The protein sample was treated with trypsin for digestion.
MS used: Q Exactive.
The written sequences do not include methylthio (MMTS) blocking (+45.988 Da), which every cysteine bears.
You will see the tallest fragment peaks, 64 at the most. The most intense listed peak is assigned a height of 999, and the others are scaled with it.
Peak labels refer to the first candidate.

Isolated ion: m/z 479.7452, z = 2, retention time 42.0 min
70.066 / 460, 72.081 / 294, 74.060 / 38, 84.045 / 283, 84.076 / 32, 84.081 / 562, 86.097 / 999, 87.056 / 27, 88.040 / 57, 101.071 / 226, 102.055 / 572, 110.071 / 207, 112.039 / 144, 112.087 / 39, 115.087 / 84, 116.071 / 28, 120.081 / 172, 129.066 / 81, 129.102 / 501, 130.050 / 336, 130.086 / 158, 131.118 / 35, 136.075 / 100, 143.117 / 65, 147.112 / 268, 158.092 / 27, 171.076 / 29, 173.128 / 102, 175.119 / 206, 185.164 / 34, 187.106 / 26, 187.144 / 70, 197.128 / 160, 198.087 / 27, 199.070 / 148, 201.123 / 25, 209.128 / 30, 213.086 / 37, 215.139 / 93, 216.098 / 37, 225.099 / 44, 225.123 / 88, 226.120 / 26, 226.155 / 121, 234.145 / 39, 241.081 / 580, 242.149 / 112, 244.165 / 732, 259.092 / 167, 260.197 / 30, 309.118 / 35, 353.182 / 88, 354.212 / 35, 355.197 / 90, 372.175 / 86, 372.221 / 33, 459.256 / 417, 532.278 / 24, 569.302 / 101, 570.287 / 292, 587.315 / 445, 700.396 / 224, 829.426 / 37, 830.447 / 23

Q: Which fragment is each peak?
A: y1 +K = 147.112; y2 +P = 244.165; y3 +Q = 372.221; y4 +S = 459.256; y5 +Q = 587.315; y6 +L = 700.396; b1 +(+42.01)-S = 130.050; b2 +E = 259.092; b3 +L = 372.175; y1-H2O = 129.102; y1-NH3 = 130.086; y2-H2O = 226.155; y3-H2O = 354.212; y3-NH3 = 355.197; y5-H2O = 569.302; y5-NH3 = 570.287; b2-H2O = 241.081; a1 = 102.055; internal QS-H2O = 198.087; internal QS = 216.098; internal QP = 226.120; internal LQ = 242.149; imm. P = 70.066; imm. E-H2O = 84.045; imm. K-NH3 = 84.081; imm. L/I = 86.097; imm. Q = 101.071

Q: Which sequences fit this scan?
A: (+42.01)-SELQSQPK
Probability correct: 0.99

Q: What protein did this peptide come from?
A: NADPH-dependent 1-acyldihydroxyacetone phosphate reductase (AYR1, P40471), residues 2 to 9.